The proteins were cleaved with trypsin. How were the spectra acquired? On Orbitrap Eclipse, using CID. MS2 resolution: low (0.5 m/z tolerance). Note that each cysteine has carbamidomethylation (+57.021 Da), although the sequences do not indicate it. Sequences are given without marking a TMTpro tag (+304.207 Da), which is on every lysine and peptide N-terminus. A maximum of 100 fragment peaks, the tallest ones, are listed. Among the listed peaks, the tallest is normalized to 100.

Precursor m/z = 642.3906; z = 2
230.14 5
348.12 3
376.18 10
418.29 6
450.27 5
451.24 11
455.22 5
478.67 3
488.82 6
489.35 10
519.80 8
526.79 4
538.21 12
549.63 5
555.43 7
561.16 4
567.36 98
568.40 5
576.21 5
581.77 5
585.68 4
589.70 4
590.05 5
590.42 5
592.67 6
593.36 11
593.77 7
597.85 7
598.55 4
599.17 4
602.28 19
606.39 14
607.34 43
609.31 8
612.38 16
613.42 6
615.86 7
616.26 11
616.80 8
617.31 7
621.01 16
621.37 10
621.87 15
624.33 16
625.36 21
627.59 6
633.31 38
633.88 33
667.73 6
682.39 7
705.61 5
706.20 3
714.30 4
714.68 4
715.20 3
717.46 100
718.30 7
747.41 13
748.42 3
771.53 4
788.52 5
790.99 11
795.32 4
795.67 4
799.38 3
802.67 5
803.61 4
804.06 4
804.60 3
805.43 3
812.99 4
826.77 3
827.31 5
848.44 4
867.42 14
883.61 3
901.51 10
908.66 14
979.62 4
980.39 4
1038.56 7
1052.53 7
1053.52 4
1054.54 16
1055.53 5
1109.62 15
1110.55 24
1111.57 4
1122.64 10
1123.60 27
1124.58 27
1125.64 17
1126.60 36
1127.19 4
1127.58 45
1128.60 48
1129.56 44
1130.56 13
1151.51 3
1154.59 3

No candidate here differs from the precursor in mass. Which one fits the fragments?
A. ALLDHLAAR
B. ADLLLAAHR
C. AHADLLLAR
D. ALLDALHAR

D = ALLDALHAR. How many b and y ions match? 13 for A, 8 for B, 9 for C and 15 for D.

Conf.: very strong, 99%
Peak annotations:
m/z 717.46: b4
m/z 567.36: y5
m/z 633.31: prec-H2O 2+
m/z 602.28: b3
m/z 1109.62: b8
m/z 908.66: y8
m/z 901.51: b6
m/z 376.18: b1
m/z 489.35: b2
m/z 682.39: y6
m/z 718.30: b4 M+1
m/z 1038.56: b7
m/z 788.52: b5
m/z 568.40: y5 M+1
m/z 883.61: b6-H2O